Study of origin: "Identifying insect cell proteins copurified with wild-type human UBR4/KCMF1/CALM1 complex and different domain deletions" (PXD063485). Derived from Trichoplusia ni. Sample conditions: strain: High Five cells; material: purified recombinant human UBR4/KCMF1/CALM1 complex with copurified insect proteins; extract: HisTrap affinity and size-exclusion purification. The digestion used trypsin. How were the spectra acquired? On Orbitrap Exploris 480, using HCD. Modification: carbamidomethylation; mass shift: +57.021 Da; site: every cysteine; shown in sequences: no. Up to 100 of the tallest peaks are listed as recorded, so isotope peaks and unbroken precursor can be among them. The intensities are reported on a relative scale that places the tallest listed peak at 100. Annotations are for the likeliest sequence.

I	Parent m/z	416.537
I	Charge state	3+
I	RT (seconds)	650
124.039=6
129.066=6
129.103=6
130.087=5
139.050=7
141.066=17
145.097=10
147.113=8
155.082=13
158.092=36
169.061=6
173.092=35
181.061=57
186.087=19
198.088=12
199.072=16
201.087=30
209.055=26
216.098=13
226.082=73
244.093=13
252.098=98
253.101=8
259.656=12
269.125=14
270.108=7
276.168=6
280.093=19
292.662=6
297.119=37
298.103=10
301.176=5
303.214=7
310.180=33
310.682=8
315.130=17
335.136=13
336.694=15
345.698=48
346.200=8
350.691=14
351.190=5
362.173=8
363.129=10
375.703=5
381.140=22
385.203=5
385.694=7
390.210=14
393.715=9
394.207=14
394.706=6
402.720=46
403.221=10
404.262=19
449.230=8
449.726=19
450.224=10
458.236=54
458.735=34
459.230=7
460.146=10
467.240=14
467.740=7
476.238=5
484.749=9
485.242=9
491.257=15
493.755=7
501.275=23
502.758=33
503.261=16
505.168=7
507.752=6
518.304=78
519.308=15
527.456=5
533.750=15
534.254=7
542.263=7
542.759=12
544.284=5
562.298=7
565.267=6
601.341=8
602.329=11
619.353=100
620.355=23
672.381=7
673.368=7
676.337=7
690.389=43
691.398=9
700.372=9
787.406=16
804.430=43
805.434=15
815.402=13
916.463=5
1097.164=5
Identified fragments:
147.113,y1
303.214,y2
404.262,y3
518.304,y4
259.656,y4++
619.353,y5
310.180,y5++
690.389,y6
345.698,y6++
804.430,y7
402.720,y7++
467.240,y8++
502.758,y9++
244.093,b2
315.130,b3
129.103,y1-H2O
130.087,y1-NH3
501.275,y4-NH3
601.341,y5-H2O
602.329,y5-NH3
301.176,y5-H2O++
672.381,y6-H2O
673.368,y6-NH3
336.694,y6-H2O++
787.406,y7-NH3
393.715,y7-H2O++
394.207,y7-NH3++
458.236,y8-H2O++
493.755,y9-H2O++
226.082,b2-H2O
297.119,b3-H2O
298.103,b3-NH3
216.098,a2
145.097,internal AT-CO
155.082,internal AT-H2O
158.092,internal NA-CO
173.092,internal AT
186.087,internal NA
201.087,internal AE
310.682,y5++ isotope
346.200,y6++ isotope
394.706,y7-NH3++ isotope
403.221,y7++ isotope
458.735,y8-H2O++ isotope
467.740,y8++ isotope
503.261,y9++ isotope
519.308,y4 isotope
620.355,y5 isotope
691.398,y6 isotope
805.434,y7 isotope
Assignment: ENAENATNTRK [high, 99%]
Chemical formula: C48H82N18O21; Theoretical neutral mass: 1246.5902 Da; Share of listed intensity explained: 64%; Backbone bonds with an ion: 9 of 10; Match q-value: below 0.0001; Neutral mass: 1246.589 Da; Residues whose order the peaks leave open: E1-N2